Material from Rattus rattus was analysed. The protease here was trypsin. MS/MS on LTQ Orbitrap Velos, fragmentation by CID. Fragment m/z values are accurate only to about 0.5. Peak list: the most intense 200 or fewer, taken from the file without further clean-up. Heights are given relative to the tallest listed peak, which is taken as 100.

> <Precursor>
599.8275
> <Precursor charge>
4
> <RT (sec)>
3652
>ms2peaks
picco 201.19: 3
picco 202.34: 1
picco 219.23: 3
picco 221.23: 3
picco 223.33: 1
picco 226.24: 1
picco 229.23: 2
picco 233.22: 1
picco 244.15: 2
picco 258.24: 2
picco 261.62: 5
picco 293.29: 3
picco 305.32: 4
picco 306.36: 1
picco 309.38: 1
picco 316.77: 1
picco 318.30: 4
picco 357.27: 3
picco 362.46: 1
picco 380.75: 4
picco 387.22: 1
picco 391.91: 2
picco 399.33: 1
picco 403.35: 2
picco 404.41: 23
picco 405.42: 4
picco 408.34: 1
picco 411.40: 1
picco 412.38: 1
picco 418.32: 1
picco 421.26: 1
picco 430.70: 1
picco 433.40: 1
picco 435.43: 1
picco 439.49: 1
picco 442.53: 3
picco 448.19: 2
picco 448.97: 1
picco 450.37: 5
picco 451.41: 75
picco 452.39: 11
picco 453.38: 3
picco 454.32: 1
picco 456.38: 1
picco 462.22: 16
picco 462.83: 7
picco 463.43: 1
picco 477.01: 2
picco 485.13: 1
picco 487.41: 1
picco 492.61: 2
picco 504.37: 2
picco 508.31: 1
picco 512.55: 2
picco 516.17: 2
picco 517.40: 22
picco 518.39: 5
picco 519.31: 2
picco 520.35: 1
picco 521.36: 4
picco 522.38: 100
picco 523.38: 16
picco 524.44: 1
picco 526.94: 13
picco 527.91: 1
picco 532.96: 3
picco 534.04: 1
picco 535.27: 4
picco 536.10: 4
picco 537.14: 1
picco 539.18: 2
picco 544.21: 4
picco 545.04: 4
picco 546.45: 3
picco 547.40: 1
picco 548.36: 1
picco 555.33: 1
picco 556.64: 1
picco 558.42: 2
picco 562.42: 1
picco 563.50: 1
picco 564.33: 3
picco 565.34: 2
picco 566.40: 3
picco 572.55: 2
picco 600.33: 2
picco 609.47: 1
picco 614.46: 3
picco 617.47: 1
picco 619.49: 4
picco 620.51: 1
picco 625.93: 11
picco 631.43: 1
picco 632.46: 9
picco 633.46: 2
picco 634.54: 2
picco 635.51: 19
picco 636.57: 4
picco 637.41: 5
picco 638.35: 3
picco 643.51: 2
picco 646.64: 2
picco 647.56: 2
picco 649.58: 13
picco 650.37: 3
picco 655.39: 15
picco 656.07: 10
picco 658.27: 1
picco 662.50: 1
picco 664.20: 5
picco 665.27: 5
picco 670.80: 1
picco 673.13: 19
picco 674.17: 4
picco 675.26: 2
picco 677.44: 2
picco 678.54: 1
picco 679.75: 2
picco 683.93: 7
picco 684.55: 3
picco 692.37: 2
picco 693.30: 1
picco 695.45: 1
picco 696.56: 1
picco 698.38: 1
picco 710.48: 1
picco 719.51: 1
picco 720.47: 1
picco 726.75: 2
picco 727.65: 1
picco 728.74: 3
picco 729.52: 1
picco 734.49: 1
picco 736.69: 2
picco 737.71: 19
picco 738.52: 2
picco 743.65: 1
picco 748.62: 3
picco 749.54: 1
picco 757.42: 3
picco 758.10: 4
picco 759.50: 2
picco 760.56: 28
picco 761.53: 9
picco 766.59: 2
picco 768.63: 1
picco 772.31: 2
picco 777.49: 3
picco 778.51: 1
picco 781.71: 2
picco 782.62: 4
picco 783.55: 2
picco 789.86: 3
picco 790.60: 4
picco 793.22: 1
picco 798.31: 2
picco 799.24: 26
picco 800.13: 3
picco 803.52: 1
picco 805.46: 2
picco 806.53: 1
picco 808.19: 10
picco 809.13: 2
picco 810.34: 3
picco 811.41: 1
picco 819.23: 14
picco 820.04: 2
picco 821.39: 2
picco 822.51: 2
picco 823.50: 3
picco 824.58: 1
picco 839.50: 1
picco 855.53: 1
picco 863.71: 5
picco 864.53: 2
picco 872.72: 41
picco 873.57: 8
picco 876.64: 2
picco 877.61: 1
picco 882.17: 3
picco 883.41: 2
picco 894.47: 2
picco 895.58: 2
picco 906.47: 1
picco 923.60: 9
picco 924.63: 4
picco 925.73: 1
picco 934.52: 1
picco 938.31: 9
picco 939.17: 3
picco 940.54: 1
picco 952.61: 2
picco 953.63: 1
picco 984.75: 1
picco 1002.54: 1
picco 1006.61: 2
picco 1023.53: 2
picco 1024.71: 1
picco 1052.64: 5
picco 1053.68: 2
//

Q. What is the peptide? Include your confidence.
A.
* [iTRAQ8plex]-VLDQYEQEGFTFLAK[iTRAQ8plex] (0.99)

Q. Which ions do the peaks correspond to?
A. 404.41 (b(1)), 405.42 (b(1) iso1), 451.41 (y(1)), 452.39 (y(1) iso1), 517.40 (b(2)), 518.39 (b(2) iso1), 522.38 (y(2)), 523.38 (y(2) iso1), 526.94 (b(6)(2+)), 614.46 (b(3)-18), 632.46 (b(3)), 633.46 (b(3) iso1), 635.51 (y(3)), 636.57 (y(3) iso1), 655.39 (b(8)(2+)), 673.13 (y(9)(2+)), 737.71 (y(10)(2+)), 760.56 (b(4)), 761.53 (b(4) iso1), 782.62 (y(4)), 783.55 (y(4) iso1), 799.24 (b(11)-18(2+)), 808.19 (b(11)(2+)), 819.23 (y(11)(2+)), 872.72 (b(12)-18(2+)), 923.60 (b(5)), 924.63 (b(5) iso1), 938.31 (b(13)(2+)), 1052.64 (b(6)), 1053.68 (b(6) iso1)

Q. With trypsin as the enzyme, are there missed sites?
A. The peptide contains none.

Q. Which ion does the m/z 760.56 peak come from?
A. m/z 760.56: b(4), the first 4 residues (VLDQ), charge 1+.

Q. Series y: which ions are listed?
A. y1, y2, y3, y4, y9, y10 and y11.

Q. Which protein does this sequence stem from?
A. Ubiquitin-like modifier-activating enzyme ATG7 (Atg7, Q641Y5, Rattus norvegicus), residues 648 to 662.